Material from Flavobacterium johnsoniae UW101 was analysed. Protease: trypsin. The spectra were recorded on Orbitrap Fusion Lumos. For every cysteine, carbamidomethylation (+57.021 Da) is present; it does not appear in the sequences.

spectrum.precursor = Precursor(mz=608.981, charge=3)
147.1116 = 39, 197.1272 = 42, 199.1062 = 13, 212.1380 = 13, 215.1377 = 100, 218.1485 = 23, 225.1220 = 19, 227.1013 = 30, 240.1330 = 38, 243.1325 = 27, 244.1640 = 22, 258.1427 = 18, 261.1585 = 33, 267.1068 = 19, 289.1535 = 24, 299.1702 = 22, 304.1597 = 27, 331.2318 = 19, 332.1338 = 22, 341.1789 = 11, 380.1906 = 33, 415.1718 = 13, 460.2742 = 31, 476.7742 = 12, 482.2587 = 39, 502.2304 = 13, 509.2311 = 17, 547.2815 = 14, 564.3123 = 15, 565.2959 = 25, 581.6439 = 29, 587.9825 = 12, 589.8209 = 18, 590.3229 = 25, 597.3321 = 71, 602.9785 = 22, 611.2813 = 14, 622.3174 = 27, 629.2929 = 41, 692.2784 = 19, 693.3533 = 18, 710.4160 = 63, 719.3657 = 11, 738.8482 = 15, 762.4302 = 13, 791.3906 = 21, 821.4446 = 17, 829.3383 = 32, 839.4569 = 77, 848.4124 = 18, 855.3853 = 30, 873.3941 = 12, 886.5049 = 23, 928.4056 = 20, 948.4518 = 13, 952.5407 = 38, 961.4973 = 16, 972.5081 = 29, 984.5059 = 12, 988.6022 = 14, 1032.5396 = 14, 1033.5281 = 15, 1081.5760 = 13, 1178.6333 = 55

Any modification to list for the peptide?
Yes, as follows: oxidation on M5.

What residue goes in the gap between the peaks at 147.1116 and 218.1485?
Gap of 71.0369 observed, consistent with residue mass 71.0371 for alanine (A).

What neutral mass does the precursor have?
A neutral mass of 1823.921 Da follows from (m/z − 1.00728) × 3.

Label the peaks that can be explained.
147.1116 is y(1) +K | 218.1485 is y(2) +A | 331.2318 is y(3) +L | 460.2742 is y(4) +E | 597.3321 is y(5) +H | 299.1702 is y(5)++ | 710.4160 is y(6) +L | 839.4569 is y(7) +E | 952.5407 is y(8) +I | 476.7742 is y(8)++ | 1081.5760 is y(9) +E | 1178.6333 is y(10) +P | 589.8209 is y(10)++ | 243.1325 is b(2) +EL | 873.3941 is b(7) | 821.4446 is y(7)-H2O | 225.1220 is b(2)-H2O | 482.2587 is b(4)-H2O | 629.2929 is b(5)-H2O | 855.3853 is b(7)-H2O | 738.8482 is b(12)-H2O++ | 215.1377 is a(2) | 602.9785 is p-H2O+++ | 199.1062 is int(PE-CO) | 227.1013 is int(PE) | 240.1330 is int(EK-H2O) | 258.1427 is int(EK) | 267.1068 is int(HE) | 380.1906 is int(ELH) | 502.2304 is int(EKM(+15.99)P) | 509.2311 is int(ELHE) | 719.3657 is int(PEIELH) | 590.3229 is y(10)++ 13C

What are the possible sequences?
ELEKM(+15.99)PEIELHELAK
Probability correct: 0.99

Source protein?
VIT family protein (Fjoh_4471, A5FBE1), residues 85 to 99.

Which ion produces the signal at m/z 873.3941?
The ion at m/z 873.3941 is b(7), corresponding to the first 7 residues (ELEKMPE), charge 1+.

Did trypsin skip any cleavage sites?
n = 1; after K4.